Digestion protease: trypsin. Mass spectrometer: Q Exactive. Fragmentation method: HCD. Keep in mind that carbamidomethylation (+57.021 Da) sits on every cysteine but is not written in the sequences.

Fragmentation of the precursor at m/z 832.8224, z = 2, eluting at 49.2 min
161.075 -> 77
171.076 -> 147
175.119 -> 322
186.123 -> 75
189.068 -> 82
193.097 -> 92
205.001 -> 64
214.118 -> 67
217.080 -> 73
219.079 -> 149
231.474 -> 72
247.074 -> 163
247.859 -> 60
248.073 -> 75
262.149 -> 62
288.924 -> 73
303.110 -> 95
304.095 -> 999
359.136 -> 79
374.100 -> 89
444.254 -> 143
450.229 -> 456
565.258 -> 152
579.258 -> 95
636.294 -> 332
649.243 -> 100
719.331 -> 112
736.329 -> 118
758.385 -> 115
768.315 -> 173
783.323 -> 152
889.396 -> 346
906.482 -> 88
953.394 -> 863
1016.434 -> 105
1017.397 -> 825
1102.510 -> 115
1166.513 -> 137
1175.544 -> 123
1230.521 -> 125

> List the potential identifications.
DMGMNVSM(+15.99)M(+15.99)ADSTSR, confident

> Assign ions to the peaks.
m/z 161.075: int. MG-28
m/z 175.119: y1
m/z 186.123: int. NV-28
m/z 189.068: int. MG
m/z 214.118: int. NV
m/z 219.079: a2
m/z 247.074: b2
m/z 262.149: y2
m/z 303.110: int. GMN
m/z 304.095: b3
m/z 450.229: y4
m/z 565.258: y5
m/z 636.294: y6
m/z 719.331: y7-64
m/z 783.323: y7
m/z 953.394: y9-64
m/z 1017.397: y9
m/z 1166.513: y11-64
m/z 1230.521: y11